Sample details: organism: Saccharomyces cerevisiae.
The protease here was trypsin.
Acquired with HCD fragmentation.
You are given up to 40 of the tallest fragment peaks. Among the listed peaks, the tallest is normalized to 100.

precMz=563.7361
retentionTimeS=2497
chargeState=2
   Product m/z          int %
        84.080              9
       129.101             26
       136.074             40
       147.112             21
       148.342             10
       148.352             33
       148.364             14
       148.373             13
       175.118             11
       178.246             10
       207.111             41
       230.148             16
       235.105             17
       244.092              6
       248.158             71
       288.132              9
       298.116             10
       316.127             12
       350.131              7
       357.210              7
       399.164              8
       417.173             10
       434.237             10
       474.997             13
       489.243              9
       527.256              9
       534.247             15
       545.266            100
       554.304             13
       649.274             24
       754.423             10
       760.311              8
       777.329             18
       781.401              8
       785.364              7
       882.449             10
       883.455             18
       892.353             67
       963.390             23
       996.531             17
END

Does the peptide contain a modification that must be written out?
Modifications to report: none.

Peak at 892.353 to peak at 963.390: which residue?
Between the peaks lies a gap of 71.037, matching alanine (A), for which the residue mass is 71.037.

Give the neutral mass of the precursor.
It comes to 1125.458 Da, via (m/z − 1.00728) × 2.

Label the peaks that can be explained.
136.07 (imm. Y) | 175.12 (y1) | 207.11 (a2) | 235.11 (b2) | 350.13 (b3) | 534.25 (y4) | 649.27 (y5) | 777.33 (y6) | 892.35 (y7) | 963.39 (y8)

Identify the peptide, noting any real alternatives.
YADQDETER 99%

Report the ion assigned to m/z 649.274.
The peak at m/z 649.274 is the ion y5, which here means the last 5 residues (DETER), charge 1+.

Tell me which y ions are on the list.
y1, y4, y5, y6, y7 and y8.

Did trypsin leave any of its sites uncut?
There are none.